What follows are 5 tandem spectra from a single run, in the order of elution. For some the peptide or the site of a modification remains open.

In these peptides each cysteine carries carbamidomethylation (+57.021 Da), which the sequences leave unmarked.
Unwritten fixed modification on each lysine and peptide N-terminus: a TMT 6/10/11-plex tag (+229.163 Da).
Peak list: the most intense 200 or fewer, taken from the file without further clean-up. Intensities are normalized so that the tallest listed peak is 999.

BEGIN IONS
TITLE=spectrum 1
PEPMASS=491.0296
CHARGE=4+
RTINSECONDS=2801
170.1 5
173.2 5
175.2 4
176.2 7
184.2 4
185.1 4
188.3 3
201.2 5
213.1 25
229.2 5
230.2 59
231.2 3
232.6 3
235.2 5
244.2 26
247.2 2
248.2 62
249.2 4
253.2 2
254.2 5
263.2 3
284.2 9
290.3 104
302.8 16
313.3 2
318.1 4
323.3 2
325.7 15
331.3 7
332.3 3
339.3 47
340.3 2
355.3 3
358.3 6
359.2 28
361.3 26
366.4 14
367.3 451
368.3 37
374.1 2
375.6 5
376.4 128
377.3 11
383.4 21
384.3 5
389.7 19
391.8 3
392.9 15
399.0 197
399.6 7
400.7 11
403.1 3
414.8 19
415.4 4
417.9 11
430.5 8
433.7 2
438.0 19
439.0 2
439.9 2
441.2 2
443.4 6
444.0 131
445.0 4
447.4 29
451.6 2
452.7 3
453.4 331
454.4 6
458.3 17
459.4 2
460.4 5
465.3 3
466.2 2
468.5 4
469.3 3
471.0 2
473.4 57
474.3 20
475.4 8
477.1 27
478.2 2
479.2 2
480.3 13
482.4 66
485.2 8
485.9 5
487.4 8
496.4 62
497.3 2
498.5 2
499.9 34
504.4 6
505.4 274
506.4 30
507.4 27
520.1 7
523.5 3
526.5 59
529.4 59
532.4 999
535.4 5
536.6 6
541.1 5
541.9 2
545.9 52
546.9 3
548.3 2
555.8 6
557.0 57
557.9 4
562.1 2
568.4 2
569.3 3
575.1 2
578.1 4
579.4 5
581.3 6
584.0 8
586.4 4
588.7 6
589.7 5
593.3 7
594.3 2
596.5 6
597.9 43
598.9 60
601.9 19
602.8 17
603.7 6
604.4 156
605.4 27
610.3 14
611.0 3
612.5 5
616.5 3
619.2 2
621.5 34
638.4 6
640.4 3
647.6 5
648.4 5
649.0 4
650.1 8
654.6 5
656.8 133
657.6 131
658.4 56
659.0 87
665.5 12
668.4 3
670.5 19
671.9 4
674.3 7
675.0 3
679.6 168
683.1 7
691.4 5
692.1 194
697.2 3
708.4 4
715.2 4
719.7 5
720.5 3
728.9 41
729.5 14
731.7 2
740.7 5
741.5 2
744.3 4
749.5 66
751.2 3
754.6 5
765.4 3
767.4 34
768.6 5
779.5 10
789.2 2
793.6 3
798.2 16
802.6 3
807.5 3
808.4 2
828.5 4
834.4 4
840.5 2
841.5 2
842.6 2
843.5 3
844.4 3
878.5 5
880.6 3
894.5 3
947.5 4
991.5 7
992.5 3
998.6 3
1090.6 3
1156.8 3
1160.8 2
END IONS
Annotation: no assignments
Interpretation: no peptide assigned
Observed mass: 1960.089 Da

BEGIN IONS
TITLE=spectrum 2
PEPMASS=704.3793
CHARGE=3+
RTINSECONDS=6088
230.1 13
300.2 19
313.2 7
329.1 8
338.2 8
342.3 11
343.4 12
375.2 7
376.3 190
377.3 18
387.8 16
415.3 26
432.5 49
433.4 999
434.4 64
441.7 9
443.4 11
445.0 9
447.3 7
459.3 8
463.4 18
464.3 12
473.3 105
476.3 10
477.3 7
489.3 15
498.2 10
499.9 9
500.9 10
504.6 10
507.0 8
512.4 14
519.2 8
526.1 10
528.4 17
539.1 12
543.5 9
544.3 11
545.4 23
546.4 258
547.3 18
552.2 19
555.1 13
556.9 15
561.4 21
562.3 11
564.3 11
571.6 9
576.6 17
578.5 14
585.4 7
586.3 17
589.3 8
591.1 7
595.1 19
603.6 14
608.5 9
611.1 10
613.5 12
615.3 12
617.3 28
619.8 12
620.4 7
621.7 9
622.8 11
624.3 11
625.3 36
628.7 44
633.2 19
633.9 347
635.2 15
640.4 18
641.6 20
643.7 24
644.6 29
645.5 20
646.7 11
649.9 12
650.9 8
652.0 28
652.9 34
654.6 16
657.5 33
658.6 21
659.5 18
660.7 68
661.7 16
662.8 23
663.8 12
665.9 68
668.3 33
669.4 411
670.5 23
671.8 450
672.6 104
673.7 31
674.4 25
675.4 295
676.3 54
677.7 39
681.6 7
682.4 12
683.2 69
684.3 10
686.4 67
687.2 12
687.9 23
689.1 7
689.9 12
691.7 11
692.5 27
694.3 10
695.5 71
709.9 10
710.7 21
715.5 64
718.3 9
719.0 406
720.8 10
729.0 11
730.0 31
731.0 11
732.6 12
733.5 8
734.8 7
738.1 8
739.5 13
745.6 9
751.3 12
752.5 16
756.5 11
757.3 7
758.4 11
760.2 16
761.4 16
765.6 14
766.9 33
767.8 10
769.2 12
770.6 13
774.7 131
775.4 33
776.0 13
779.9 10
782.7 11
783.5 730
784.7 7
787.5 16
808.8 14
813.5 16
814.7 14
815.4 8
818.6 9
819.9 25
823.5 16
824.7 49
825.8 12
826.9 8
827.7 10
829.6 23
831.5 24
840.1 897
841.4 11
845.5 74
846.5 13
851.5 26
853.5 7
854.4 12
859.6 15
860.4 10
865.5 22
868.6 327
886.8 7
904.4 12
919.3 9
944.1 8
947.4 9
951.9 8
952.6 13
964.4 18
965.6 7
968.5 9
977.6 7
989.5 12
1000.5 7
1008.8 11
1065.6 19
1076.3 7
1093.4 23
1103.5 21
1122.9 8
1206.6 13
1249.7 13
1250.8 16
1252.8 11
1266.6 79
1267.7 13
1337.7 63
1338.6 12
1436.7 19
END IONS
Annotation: no assignments
Interpretation: no peptide assigned
Observed mass: 2110.116 Da

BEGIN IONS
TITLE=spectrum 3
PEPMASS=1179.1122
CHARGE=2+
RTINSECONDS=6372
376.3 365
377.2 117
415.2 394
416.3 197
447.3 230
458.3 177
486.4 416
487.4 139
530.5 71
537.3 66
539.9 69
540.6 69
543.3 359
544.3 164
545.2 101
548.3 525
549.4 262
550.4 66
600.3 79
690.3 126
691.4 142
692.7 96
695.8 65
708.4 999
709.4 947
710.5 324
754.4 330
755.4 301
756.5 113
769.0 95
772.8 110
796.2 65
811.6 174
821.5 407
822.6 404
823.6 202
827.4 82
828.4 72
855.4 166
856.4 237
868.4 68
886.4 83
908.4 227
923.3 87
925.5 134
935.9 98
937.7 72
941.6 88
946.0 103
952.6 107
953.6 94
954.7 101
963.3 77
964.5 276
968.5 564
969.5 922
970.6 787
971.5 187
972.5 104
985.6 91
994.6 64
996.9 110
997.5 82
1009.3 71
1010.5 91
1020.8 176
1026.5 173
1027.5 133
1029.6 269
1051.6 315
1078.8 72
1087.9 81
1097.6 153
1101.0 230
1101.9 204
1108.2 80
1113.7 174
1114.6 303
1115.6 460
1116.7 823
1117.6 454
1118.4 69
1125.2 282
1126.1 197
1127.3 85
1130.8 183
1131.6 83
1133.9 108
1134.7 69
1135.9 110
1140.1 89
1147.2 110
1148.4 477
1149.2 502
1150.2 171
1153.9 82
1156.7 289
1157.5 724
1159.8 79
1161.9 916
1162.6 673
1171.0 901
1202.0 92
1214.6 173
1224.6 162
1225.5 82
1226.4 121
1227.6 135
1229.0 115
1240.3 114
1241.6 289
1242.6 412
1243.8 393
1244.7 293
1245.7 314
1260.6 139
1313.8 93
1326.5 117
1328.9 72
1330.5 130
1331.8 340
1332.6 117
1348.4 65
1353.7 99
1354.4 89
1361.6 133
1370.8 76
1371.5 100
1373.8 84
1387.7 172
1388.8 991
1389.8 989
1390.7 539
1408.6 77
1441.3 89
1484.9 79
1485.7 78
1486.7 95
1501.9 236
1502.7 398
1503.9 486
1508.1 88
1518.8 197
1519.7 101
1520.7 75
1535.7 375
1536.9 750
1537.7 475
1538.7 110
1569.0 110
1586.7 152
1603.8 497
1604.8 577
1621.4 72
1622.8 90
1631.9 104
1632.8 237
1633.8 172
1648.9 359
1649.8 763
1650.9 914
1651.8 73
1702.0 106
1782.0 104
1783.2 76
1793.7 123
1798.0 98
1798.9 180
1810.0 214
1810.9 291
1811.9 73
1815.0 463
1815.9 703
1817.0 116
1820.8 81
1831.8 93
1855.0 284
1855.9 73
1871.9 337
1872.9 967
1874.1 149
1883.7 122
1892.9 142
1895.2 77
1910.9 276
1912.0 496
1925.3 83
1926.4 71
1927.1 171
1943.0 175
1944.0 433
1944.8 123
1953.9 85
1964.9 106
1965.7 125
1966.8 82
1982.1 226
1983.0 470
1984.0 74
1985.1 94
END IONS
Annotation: no assignments
Interpretation: not identified
Observed mass: 2356.210 Da

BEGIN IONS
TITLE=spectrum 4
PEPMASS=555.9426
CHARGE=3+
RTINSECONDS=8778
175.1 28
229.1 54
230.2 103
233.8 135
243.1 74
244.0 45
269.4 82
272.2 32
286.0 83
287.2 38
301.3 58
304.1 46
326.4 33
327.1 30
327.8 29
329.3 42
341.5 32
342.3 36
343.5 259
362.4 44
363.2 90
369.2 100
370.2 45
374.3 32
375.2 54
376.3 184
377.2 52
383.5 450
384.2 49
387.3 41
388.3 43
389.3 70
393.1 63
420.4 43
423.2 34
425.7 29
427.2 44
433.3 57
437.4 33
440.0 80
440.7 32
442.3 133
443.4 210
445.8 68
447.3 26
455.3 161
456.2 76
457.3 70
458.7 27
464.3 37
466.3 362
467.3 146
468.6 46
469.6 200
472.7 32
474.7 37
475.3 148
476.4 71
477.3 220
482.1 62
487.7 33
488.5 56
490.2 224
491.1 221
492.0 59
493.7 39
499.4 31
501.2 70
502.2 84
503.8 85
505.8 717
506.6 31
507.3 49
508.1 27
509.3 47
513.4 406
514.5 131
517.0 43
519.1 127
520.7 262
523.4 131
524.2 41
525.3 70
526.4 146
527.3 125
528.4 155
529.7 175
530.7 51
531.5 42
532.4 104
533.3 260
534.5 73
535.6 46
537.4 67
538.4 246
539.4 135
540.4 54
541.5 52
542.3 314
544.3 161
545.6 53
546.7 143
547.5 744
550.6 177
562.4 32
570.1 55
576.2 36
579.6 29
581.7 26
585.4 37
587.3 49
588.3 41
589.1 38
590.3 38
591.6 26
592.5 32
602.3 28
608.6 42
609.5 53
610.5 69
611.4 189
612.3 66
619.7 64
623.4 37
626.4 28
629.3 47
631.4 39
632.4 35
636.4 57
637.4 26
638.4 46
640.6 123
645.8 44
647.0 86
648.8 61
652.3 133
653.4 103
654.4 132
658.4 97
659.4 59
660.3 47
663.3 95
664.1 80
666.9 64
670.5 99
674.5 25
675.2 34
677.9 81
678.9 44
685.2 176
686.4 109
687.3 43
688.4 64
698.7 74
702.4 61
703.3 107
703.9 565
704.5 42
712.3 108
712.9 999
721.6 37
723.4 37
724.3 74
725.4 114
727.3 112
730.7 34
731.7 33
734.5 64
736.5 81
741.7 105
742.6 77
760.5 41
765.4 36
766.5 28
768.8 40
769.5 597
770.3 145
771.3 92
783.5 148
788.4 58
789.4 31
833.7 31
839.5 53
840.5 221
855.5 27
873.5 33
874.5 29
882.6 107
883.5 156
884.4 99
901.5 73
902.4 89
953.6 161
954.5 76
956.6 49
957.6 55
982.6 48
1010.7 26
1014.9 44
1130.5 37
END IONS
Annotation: no assignments
Interpretation: unassigned
Observed mass: 1664.806 Da

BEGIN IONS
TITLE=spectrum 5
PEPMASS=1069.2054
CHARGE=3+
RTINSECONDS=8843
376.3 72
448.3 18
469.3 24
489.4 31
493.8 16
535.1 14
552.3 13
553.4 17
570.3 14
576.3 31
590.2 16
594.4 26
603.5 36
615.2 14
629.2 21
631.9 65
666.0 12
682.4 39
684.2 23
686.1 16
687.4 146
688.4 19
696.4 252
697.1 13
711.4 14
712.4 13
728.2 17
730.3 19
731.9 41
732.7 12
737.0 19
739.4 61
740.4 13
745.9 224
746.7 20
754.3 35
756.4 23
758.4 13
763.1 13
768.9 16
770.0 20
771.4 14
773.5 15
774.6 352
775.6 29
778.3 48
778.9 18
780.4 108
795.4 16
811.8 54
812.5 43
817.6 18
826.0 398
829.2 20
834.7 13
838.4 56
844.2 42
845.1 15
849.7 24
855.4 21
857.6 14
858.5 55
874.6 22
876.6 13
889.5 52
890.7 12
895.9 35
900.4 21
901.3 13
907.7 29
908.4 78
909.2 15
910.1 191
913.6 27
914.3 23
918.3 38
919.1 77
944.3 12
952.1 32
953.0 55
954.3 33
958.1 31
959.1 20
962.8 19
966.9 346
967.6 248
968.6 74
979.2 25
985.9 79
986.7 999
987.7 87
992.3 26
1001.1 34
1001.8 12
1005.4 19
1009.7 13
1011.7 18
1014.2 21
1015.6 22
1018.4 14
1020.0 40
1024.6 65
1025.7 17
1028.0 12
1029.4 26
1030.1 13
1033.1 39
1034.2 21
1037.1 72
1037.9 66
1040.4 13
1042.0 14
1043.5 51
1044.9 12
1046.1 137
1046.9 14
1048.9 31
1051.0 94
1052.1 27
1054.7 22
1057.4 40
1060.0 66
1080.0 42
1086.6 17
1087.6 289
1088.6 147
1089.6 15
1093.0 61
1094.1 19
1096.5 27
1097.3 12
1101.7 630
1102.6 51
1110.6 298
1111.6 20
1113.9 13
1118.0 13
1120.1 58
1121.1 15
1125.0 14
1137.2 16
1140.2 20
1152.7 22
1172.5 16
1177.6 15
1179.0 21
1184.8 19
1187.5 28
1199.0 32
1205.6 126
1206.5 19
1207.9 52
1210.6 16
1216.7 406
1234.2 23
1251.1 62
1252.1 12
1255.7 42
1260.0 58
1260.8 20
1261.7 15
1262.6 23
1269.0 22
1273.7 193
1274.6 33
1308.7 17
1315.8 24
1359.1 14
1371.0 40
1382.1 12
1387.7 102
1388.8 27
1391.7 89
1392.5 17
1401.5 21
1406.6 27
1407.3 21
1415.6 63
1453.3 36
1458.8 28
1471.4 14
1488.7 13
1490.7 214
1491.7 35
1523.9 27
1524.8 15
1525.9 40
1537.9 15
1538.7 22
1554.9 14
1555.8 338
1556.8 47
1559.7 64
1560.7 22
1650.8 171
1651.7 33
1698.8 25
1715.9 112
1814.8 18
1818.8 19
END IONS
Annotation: no assignments
Interpretation: no peptide assigned
Observed mass: 3204.594 Da

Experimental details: Organism of origin: Homo sapiens. Conditions of this sample: run type: fraction series; strain: Jurkat; material: cells; health: T-cell acute lymphoblastic leukemia cell line; time: 4 hours; tmt channels: vehicle (DMSO) x3, ALV1 1 µM, ALV2 1 µM; fraction: 8. The proteins were cleaved with trypsin. Instrument and fragmentation method: Orbitrap Fusion Lumos, CID. Fragment tolerance: 0.5 m/z.